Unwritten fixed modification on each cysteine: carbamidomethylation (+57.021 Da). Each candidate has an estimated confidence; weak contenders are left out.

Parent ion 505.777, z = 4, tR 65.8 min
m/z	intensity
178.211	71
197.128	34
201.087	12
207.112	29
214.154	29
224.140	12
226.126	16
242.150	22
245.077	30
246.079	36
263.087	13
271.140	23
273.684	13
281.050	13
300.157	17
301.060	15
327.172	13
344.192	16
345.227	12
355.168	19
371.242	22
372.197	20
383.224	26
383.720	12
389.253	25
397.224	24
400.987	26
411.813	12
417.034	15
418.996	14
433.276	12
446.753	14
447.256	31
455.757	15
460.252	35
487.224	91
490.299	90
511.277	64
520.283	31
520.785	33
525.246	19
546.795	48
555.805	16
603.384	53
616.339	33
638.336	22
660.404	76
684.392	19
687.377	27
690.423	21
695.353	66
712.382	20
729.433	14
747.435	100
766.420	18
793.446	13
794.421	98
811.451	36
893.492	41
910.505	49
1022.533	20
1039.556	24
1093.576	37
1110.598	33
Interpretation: QLYHLGVVEAYSGLTK[+114.0429]K (very strong)
Formula: C92H146N24O27 | Cleavages seen: 11 of 16 | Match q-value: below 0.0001 | Observed mass: 2019.079 Da
Ion assignments:
| m/z | ion |
|---|---|
| 201.087 | EA internal |
| 214.154 | a2 |
| 224.140 | b2-H2O |
| 242.150 | b2 |
| 300.157 | VEA internal |
| 344.192 | TK[+114.0429] internal |
| 371.242 | y2-H2O |
| 389.253 | y2 |
| 397.224 | b7-H2O++ |
| 446.753 | b8-H2O++ |
| 447.256 | b8-NH3++ |
| 455.757 | b8++ |
| 490.299 | y3 |
| 511.277 | b9-H2O++ |
| 520.283 | b9++ |
| 520.785 | b9++ 13C |
| 525.246 | b4-NH3 |
| 546.795 | b10-H2O++ |
| 555.805 | b10++ |
| 603.384 | y4 |
| 638.336 | b5-NH3 |
| 660.404 | y5 |
| 695.353 | b6-NH3 |
| 712.382 | b6 |
| 729.433 | y6-H2O |
| 747.435 | y6 |
| 793.446 | b7-H2O |
| 794.421 | b7-NH3 |
| 811.451 | b7 |
| 893.492 | b8-NH3 |
| 910.505 | b8 |
| 1022.533 | b9-NH3 |
| 1039.556 | b9 |
| 1093.576 | b10-NH3 |
| 1110.598 | b10 |

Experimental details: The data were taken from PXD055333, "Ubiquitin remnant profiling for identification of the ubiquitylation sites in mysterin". Taxonomy: Homo sapiens. Conditions of this sample: strain: HEK293T; material: cells; genotype: mysterin ATPase mutant (K2426A/K2775A) overexpression; extract: K-ε-GG ubiquitin remnant peptide enrichment. Protein digestion was performed with trypsin. Fragmentation was carried out by HCD, with Orbitrap Fusion Lumos as the instrument.